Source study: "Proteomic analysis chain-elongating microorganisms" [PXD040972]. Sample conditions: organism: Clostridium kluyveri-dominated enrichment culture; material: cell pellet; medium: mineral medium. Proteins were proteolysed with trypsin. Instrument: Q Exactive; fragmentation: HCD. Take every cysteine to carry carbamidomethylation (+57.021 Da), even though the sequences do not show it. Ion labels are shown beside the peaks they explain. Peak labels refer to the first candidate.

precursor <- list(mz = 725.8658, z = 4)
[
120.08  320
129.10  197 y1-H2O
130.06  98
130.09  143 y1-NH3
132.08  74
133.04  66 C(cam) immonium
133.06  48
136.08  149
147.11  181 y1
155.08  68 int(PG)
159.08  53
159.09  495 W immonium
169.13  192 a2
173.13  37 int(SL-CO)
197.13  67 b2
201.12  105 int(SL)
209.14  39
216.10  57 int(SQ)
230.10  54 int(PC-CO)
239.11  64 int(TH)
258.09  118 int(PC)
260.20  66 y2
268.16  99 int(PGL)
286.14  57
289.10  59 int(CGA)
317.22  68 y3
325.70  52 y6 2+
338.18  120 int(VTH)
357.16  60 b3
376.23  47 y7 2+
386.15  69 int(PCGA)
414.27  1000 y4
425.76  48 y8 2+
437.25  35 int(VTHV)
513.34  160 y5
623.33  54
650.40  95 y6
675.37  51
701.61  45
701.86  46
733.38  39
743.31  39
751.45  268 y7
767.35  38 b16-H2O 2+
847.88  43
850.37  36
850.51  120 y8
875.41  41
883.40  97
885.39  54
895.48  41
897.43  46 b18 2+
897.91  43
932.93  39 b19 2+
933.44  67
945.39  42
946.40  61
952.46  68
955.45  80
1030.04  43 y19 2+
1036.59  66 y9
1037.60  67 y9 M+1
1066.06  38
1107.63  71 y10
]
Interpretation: VPCGAGTQAAAQHSQSLEAWVTHVPGLK [highly likely, 90%]
Modified residues: only the fixed ones
Calculated monoisotopic mass: 2899.4399 Da
Bonds covered: 13 of 27